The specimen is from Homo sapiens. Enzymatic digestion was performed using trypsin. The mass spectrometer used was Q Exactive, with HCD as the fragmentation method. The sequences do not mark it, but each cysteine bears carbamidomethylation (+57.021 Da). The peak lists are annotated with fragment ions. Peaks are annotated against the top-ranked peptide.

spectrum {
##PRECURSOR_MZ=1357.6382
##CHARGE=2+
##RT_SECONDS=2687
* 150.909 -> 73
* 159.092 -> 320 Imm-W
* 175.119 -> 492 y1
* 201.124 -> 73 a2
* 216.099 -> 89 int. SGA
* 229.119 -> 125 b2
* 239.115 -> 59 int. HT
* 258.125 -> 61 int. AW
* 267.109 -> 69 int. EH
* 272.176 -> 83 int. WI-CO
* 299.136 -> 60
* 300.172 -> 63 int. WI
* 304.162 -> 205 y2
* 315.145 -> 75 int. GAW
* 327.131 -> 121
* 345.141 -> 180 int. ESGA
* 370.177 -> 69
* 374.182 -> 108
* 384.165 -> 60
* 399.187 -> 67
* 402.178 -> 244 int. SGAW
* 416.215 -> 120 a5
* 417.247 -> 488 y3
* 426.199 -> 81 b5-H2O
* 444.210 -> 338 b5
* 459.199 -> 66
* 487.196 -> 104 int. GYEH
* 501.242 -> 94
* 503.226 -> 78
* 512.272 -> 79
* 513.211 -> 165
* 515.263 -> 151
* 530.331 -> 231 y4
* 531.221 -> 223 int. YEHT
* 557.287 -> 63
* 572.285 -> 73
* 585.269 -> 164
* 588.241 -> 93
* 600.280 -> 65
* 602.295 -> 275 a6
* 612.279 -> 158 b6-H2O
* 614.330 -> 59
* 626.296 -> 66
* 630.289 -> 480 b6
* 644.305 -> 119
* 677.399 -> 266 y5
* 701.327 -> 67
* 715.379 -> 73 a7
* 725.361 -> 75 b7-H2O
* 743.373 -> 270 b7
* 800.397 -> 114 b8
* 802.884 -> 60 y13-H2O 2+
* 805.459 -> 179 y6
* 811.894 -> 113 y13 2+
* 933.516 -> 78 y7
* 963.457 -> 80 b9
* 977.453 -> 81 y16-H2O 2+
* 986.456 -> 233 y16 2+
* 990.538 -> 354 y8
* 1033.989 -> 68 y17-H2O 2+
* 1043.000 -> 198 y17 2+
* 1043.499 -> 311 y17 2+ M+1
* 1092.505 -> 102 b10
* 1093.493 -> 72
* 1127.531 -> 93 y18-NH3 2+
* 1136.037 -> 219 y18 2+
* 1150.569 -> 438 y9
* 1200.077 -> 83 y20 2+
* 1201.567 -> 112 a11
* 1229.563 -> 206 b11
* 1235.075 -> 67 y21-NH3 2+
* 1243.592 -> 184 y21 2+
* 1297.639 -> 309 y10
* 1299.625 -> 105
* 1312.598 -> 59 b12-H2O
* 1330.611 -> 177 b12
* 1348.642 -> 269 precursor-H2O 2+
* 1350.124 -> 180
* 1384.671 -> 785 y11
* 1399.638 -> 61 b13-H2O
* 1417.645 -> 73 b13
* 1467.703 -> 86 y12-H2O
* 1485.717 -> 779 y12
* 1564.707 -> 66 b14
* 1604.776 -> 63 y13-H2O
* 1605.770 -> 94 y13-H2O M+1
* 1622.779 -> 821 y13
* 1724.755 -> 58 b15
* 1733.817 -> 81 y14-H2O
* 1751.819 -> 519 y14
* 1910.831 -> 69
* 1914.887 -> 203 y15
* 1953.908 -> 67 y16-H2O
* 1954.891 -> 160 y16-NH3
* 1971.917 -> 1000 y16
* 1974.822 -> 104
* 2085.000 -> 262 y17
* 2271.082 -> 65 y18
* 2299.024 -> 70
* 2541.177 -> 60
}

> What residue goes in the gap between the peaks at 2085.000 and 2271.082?
A difference of 186.082 is observed; it matches tryptophan (W), residue mass 186.079.

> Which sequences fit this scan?
VESGAWIGYEHTSFCGQQFILER (0.99)

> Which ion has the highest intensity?
At m/z 1971.917 the ion is y16, which denotes the last 16 residues (GYEHTSFCGQQFILER), charge 1+.